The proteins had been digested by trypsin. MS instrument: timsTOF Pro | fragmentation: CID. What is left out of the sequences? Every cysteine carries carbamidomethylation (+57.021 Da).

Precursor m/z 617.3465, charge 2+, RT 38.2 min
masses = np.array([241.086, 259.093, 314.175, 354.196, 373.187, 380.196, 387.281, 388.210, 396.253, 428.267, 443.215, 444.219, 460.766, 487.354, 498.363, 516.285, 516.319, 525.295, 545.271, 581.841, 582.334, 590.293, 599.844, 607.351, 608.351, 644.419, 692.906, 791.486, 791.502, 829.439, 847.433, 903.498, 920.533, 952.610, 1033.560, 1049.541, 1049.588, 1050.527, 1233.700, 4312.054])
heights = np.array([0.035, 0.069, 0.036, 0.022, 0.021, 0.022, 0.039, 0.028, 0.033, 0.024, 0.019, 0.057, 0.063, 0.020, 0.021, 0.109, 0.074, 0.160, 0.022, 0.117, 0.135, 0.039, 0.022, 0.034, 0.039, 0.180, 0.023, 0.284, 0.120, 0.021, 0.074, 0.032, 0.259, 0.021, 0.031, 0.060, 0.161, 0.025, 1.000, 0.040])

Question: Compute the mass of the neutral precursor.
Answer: Result 1232.678 Da; calc: (m/z − 1.00728) × 2.

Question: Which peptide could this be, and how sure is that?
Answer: ALEEFKELVR
Certainty: 99%
Next best: none found

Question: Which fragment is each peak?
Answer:
387.28: y3
516.32: y4
644.42: y5
791.49: y6
396.25: y6²⁺
920.53: y7
460.77: y7²⁺
1049.59: y8
525.30: y8²⁺
581.84: y9²⁺
314.18: b3
443.22: b4
590.29: b5
847.43: b7
903.50: y7-NH3
516.29: y8-H2O²⁺
608.35: precursor-H2O²⁺
1233.70: precursor

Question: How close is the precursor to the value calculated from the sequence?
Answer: That is an error of +1.6 ppm, since the calculated m/z is 617.3455.